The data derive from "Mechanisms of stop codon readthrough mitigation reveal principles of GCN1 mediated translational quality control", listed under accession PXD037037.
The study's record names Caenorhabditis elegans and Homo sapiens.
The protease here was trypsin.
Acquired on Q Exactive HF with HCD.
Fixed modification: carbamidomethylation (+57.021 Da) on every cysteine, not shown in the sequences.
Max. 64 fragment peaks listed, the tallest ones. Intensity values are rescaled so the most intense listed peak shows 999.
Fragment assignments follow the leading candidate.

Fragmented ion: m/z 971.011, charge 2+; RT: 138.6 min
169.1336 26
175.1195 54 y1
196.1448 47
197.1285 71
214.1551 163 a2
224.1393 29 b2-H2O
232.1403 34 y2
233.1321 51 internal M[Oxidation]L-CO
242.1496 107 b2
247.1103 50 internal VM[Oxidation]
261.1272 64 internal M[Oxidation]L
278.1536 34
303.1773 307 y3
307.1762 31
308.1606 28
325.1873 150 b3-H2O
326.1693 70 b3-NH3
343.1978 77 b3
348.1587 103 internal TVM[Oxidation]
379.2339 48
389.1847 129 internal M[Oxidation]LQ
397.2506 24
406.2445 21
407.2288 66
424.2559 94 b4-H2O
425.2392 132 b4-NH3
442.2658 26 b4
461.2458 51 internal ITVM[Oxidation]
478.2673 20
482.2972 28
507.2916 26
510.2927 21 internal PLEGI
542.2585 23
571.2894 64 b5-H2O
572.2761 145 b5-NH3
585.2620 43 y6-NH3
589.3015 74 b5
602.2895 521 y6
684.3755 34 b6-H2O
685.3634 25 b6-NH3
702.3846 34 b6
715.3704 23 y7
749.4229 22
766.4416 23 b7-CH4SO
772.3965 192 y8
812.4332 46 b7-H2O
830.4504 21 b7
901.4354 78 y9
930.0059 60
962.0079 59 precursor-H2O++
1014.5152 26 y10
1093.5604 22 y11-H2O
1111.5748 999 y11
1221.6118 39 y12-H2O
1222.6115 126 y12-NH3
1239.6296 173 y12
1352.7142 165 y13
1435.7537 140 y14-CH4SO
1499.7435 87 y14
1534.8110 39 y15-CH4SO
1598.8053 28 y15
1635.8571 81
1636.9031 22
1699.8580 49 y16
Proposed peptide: QITVM[Oxidation]LQPLEGIPSDAGR
Match confidence: 99%
Other candidates: n/a
Mods: oxidation on M5; Molecular formula: C83H141N23O28S; Theoretical neutral mass: 1940.0037 Da; Backbone bonds with an ion: 14 of 17; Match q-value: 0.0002; From protein: Major sperm protein (vpr-1, O44782); Protein positions: 68-85; Organism: Caenorhabditis elegans; Precursor neutral mass: 1940.007 Da